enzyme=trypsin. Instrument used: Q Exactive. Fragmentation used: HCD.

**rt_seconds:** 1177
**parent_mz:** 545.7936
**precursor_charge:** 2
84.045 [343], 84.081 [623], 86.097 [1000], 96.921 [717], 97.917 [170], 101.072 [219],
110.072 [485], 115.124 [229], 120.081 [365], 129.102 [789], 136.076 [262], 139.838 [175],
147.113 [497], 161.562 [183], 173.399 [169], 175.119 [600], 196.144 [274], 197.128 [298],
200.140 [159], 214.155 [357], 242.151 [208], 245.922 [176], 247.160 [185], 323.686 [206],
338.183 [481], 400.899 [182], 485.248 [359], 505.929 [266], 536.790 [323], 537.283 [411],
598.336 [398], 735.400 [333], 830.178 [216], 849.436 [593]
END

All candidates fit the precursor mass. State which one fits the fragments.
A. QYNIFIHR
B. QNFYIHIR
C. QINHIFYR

C, i.e. QINHIFYR. In terms of matched b and y ions, the counts are 1 for A, 1 for B and 7 for C.

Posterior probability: 99%
Fragment matches: 84.045 is imm(Q-NH3) | 86.097 is imm(L/I) | 101.072 is a1 | 110.072 is imm(H) | 120.081 is imm(F) | 136.076 is imm(Y) | 175.119 is y1 | 214.155 is a2 | 242.151 is b2 | 338.183 is y2 | 485.248 is y3 | 536.790 is p-H2O 2+ | 537.283 is p-NH3 2+ | 598.336 is y4 | 735.400 is y5 | 849.436 is y6